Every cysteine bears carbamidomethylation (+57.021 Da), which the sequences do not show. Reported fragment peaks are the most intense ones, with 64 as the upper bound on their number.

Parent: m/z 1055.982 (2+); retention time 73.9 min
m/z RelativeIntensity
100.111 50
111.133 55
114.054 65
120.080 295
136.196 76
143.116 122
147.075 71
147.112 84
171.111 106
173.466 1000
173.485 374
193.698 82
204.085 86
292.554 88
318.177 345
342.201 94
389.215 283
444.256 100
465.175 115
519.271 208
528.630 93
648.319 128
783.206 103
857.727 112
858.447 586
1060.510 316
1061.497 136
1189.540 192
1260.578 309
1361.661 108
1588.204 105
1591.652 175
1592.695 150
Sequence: AVFAMDDTAESDPLETEAAK
Confidence in the match: 0.99
Monoisotopic mass: 2109.9412 Da; Cleavages seen: 12 of 19; Protein match: Succinyl-CoA synthetase beta chain (ROHU_023556, A0A498MPS1); Taxon: Labeo rohita
Assignments:
| m/z | ion |
|---|---|
| 120.08 | immonium F |
| 143.12 | a2 |
| 147.11 | y1 |
| 171.11 | b2 |
| 318.18 | b3 |
| 389.22 | b4 |
| 465.18 | internal FAMD |
| 519.27 | y5 |
| 648.32 | y6 |
| 858.45 | y8 |
| 1060.51 | y10 |
| 1189.54 | y11 |
| 1260.58 | y12 |
| 1361.66 | y13 |
| 1591.65 | y15 |
| 1592.70 | b15 |

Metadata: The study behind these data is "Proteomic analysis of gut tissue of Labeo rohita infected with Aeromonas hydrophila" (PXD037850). Source species: Labeo rohita. Recorded for this sample: material: intestine tissue; treatment: vehicle (PBS injection); time: 48 hours post infection. The sample was digested using trypsin. Instrument: Orbitrap Fusion; fragmentation: HCD.